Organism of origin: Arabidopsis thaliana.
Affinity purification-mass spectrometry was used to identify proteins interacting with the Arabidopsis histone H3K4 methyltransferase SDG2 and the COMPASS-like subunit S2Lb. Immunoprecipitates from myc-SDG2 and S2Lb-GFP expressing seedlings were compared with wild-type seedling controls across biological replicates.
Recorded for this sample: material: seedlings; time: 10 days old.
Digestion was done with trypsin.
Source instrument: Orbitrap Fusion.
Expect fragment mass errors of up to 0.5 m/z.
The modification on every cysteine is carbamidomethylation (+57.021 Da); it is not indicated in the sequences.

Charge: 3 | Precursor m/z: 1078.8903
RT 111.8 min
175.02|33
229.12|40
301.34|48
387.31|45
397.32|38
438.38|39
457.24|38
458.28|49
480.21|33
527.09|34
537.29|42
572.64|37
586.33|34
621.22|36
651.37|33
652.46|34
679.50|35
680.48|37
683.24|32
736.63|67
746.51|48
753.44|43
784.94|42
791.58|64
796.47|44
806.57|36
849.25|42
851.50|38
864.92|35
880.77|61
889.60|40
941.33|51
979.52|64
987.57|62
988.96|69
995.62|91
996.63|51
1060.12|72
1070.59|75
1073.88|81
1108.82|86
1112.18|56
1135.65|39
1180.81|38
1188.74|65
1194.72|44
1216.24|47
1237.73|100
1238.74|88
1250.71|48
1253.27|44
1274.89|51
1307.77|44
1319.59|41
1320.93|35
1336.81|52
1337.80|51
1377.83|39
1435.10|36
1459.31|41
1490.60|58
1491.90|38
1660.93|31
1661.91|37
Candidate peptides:
  GLFYGIGHSPNSQLLEGQVELDSSGYVLVR - 90%
Mods: none
Error: +4.1 ppm
Intensity explained: 28%
Bond coverage: 11 of 29
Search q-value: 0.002
Measured neutral mass: 3233.649 Da
Order taken from the database: L2-F3, G5-I6, G7-N11, S12-L14, L15-Q18, D22-V27, L28-R30
Fragment ions:
  1237.73 y11
  995.62 y9
  1238.74 y11 13C
  1108.82 y10
  1060.12 y29+++
  736.63 b14++
  1336.81 y12
  996.63 y9 13C
  1337.80 y12 13C
  387.31 y3
  1459.31 y27++
  1377.83 y26++
  572.64 b11++
  651.37 b6